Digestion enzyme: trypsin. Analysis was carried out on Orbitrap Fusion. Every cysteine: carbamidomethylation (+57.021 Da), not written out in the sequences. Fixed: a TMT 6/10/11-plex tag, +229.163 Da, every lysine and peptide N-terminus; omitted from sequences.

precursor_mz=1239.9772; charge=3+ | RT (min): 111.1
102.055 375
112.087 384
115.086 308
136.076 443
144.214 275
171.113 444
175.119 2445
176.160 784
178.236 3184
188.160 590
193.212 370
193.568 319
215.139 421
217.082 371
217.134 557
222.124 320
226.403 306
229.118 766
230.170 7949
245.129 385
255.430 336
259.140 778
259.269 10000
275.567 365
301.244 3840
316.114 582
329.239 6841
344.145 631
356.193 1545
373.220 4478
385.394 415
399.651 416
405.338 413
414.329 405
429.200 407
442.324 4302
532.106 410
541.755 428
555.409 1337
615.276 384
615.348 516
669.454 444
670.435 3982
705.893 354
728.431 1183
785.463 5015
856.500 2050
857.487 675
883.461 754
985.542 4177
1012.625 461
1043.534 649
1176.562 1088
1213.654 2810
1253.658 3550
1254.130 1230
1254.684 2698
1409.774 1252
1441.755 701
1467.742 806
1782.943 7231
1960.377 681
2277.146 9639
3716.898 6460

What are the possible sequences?
VLLDDAELDLDTTYEPFERPLGEELLEPTR, 90%

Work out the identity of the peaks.
2277.146 (y19) | 230.170 (cleaved tag) | 1782.943 (y15) | 329.239 (b1) | 785.463 (b5) | 373.220 (y3) | 442.324 (b2) | 985.542 (b7) | 670.435 (b4) | 301.244 (a1) | 1213.654 (b9) | 175.119 (y1) | 856.500 (b6) | 356.193 (y3-NH3) | 555.409 (b3) | 1409.774 (y12) | 728.431 (y6) | 259.140 (y2-NH3) | 229.118 (LD internal) | 883.461 (y15-NH3^2) | 1441.755 (b11) | 1043.534 (y9) | 344.145 (LDD internal) | 316.114 (DAE internal) | 217.134 (PF-CO internal) | 615.348 (y5) | 171.113 (LG internal) | 136.076 (immonium Y) | 429.200 (DAEL internal) | 414.329 (a2) | 245.129 (PF internal) | 112.087 (immonium R-NH3) | 102.055 (immonium E) | 217.082 (DT internal)

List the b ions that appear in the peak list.
b1, b2, b3, b4, b5, b6, b7, b9 and b11.